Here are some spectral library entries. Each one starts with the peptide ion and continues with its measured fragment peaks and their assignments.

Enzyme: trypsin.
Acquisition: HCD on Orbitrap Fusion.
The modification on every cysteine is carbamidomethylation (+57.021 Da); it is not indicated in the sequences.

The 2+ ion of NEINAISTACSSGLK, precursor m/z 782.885
136.076 56
143.118 15
147.113 40 y1+
156.077 16
159.092 48
171.076 14
171.113 35
171.149 29
173.466 44
175.119 52
181.097 13
183.113 14
185.165 24
186.124 23
187.144 15
199.071 17
199.108 24
201.123 18
213.160 14
215.139 18
216.098 59 a2+
226.082 31 b2-H2O+
226.119 14
227.114 25
228.134 23
229.118 15
231.113 15
234.145 30
242.150 16
244.093 100 b2+
249.123 36
258.108 14
270.109 16
277.119 27
298.140 14
299.172 29 int(INA)
328.188 15
339.166 15 b3-H2O+
357.177 52 b3+
401.167 19
416.251 26
441.271 16
542.258 26 b5+
651.315 15 y6+
681.813 18
682.315 20
722.351 21 y7+
723.416 18
780.460 21
822.484 18
823.399 21 y8+
897.415 16
910.432 100 y9+
934.416 15
996.482 16
1006.455 21
1018.515 21
1023.513 48 y10+
1064.609 19
1094.551 33 y11+
1164.519 22
1208.593 55 y12+
1265.567 17
1362.621 13
Estimated confidence: confident, 99%